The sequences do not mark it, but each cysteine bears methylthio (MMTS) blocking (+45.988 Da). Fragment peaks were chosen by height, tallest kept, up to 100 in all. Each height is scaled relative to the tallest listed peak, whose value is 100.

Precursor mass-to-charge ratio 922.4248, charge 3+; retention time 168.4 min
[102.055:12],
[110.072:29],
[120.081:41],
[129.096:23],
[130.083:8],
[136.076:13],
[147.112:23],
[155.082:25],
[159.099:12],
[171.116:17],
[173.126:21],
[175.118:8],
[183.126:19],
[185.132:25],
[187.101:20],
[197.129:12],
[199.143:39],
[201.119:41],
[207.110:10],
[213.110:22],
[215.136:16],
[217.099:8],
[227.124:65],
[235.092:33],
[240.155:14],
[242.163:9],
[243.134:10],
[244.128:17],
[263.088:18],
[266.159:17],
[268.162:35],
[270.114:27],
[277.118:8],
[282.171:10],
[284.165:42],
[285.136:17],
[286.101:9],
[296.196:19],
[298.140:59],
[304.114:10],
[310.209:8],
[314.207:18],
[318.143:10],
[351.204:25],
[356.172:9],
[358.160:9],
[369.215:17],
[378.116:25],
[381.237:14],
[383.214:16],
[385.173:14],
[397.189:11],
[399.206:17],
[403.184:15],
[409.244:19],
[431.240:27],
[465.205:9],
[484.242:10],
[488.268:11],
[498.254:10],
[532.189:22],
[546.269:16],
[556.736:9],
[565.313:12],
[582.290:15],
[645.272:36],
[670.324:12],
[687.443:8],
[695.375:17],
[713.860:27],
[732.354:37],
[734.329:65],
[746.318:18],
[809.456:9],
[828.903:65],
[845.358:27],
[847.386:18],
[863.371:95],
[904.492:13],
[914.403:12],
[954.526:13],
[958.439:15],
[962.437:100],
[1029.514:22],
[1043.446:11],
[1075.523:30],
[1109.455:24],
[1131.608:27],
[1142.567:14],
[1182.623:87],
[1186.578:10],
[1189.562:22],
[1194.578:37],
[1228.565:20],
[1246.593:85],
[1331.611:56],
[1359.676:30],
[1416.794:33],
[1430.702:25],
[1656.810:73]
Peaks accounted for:
y1	147.11
y3	431.24
y4	546.27
y6	734.33
y7	863.37
y8	962.44
y9	1075.52
y10	1189.56
y11	1246.59
y12	1359.68
y13	1430.70
y15	1656.81
y15^2	828.90
y22^2	1194.58
b2	263.09
b3	378.12
b5	532.19
b6	645.27
b7	746.32
b10	1109.46
y2-H2O	266.16
y7-H2O	845.36
y11-H2O	1228.57
y17-NH3^2	958.44
a2	235.09
internal PG	155.08
internal FE	277.12
internal FH	285.14
internal PEA	298.14
internal PGLT	369.22
internal PEALGN	582.29
imm E	102.06
imm H	110.07
imm F	120.08
Interpretation: ICDPGLTSFEPEALGNLVEGMDFHK
Estimated confidence: near certain
Modifications: only the fixed ones
Calculated mass: 2764.2547 Da
Precursor error: -0.8 ppm
Measured neutral mass: 2764.253 Da
Residues the ladder does not order: I1-C2, P4-G5, S8-E10, P11-E12, G20-M21, F23-H24

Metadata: Origin (species): Gallus gallus. Experimental condition: strain: specific-pathogen-free White Leghorn; material: spleen; time: 4 days post-infection. The enzyme used for digestion was trypsin. The experiment used Q Exactive as its mass spectrometer.